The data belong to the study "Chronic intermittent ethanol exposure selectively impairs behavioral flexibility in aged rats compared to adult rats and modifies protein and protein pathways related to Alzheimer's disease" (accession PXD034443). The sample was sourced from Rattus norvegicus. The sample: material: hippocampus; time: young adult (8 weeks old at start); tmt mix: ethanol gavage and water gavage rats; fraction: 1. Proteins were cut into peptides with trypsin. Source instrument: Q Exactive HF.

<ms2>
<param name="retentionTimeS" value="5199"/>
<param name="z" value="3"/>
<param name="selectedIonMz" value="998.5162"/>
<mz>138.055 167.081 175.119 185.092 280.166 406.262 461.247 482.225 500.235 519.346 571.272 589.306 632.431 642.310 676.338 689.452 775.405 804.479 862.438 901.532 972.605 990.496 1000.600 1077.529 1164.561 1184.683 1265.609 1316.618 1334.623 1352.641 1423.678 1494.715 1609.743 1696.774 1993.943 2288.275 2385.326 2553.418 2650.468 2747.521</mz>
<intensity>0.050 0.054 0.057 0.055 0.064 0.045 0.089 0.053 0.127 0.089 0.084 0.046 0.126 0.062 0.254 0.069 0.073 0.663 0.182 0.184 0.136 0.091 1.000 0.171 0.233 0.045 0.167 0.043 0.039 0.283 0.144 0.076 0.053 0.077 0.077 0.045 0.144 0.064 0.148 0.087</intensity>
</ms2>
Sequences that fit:
* [TMTpro]-TLLGDPVPSLSDAASTSSQSVSQSQAR	almost certain, 99%
PTMs: a TMTpro tag on the N-terminus
Share of listed intensity explained: 86%
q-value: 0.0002
From protein: ArfGAP with FG repeats 2 (Agfg2, A0A8I6GAX8)
Species: Rattus norvegicus
Neutral mass: 2992.527 Da
Interpreted peaks: 175.119 [y1 +R] | 461.247 [y4 +SQA] | 589.306 [y5 +Q] | 676.338 [y6 +S] | 775.405 [y7 +V] | 862.438 [y8 +S] | 990.496 [y9 +Q] | 1077.529 [y10 +S] | 1164.561 [y11 +S] | 1265.609 [y12 +T] | 1352.641 [y13 +S] | 1423.678 [y14 +A] | 1494.715 [y15 +A] | 1609.743 [y16 +D] | 1696.774 [y17 +S] | 1993.943 [y20 +PSL] | 406.262 [b1 +[TMTpro]-T] | 519.346 [b2 +L] | 632.431 [b3 +L] | 689.452 [b4 +G] | 804.479 [b5 +D] | 901.532 [b6 +P] | 1000.600 [b7 +V] | 1184.683 [b9 +PS] | 1334.623 [y13-H2O] | 972.605 [a7] | 167.081 [internal PS-H2O] | 185.092 [internal PS] | 500.235 [internal PSLSD] | 571.272 [internal PSLSDA]